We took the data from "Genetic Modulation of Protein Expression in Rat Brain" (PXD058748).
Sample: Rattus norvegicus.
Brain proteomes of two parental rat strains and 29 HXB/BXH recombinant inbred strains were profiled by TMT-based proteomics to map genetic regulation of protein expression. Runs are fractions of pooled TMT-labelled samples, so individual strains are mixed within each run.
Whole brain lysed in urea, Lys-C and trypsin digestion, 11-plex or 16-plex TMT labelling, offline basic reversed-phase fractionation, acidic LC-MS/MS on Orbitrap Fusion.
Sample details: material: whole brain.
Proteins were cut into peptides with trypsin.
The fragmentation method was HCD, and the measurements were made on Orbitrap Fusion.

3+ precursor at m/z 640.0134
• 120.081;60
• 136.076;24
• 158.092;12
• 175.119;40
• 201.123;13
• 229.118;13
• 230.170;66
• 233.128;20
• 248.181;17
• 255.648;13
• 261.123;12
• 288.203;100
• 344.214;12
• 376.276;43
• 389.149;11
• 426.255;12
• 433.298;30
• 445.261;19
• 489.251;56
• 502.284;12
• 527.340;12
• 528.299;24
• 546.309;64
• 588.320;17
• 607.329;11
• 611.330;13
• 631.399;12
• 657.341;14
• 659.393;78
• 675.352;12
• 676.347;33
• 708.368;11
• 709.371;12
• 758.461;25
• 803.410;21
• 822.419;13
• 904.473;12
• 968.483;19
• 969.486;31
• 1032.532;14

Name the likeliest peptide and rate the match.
{"(+229.16)-NTTLVEGANLC(+57.02)LDLR": "very high, 99%"}

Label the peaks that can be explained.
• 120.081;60 unknown
• 136.076;24 unknown
• 158.092;12 y1-NH3
• 175.119;40 y1
• 201.123;13 unknown
• 229.118;13 unknown
• 230.170;66 intact tag
• 233.128;20 unknown
• 248.181;17 unknown
• 255.648;13 unknown
• 261.123;12 unknown
• 288.203;100 y2
• 344.214;12 b1
• 376.276;43 unknown
• 389.149;11 internal C(+57.02)LD
• 426.255;12 unknown
• 433.298;30 unknown
• 445.261;19 b2
• 489.251;56 unknown
• 502.284;12 unknown
• 527.340;12 unknown
• 528.299;24 b3-H2O
• 546.309;64 b3
• 588.320;17 unknown
• 607.329;11 unknown
• 611.330;13 unknown
• 631.399;12 a4
• 657.341;14 unknown
• 659.393;78 b4
• 675.352;12 unknown
• 676.347;33 y5
• 708.368;11 unknown
• 709.371;12 unknown
• 758.461;25 b5
• 803.410;21 unknown
• 822.419;13 unknown
• 904.473;12 unknown
• 968.483;19 unknown
• 969.486;31 unknown
• 1032.532;14 unknown